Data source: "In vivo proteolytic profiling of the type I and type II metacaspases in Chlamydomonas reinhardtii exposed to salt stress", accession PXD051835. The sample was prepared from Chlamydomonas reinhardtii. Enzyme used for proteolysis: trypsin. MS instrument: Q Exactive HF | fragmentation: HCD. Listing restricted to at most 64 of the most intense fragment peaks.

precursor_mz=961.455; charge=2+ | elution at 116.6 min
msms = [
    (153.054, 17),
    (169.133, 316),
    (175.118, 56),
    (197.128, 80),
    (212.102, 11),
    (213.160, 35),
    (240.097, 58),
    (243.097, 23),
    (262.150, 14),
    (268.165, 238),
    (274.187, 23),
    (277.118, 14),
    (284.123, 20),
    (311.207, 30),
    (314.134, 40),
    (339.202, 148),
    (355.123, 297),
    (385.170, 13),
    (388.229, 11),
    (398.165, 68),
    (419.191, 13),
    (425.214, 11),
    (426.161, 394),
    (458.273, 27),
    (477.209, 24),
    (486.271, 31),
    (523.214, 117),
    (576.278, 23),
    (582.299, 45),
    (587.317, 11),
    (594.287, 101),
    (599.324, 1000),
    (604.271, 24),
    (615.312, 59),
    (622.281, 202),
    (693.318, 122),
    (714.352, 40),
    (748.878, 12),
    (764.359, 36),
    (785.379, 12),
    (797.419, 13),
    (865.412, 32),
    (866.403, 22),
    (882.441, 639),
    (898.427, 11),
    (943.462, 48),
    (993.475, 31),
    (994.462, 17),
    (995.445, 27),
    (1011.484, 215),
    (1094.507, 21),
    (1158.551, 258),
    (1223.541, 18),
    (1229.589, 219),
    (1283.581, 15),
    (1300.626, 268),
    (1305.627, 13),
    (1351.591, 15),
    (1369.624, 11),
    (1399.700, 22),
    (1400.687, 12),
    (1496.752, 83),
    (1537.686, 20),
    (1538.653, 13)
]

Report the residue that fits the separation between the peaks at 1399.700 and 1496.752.
The separation is 97.052, consistent with proline (P) at residue mass 97.053.

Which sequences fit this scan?
(pyro)-QQDAPVAAFEPADPNNVR (confidence 99%)

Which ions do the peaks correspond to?
- int. PV-CO, 169.133
- y1, 175.118
- int. PV, 197.128
- a2, 212.102
- b2, 240.097
- int. APV, 268.165
- y2, 274.187
- int. FE, 277.118
- int. DAP, 284.123
- int. APVA, 339.202
- b3, 355.123
- y3, 388.229
- a4, 398.165
- int. AAFE, 419.191
- int. PNNV, 425.214
- b4, 426.161
- int. PVAAF, 486.271
- b5, 523.214
- y5-NH3, 582.299
- a6, 594.287
- y5, 599.324
- b6-H2O, 604.271
- int. PVAAFE, 615.312
- b6, 622.281
- b7, 693.318
- y6, 714.352
- y14²⁺, 748.878
- b8, 764.359
- y8-NH3, 865.412
- y8, 882.441
- y9-H2O, 993.475
- y9-NH3, 994.462
- y9, 1011.484
- y10, 1158.551
- y11, 1229.589
- y12, 1300.626
- y13, 1399.700
- y14, 1496.752

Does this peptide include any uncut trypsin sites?
None present.

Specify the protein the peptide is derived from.
Dynein axonemal assembly factor 10 (dnaaf10, A8J3F6), residues 148 to 165.

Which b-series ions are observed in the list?
b2, b3, b4, b5, b6, b7 and b8.

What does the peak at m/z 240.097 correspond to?
For m/z 240.097, the assignment is b2: the first 2 residues (QQ), charge 1+.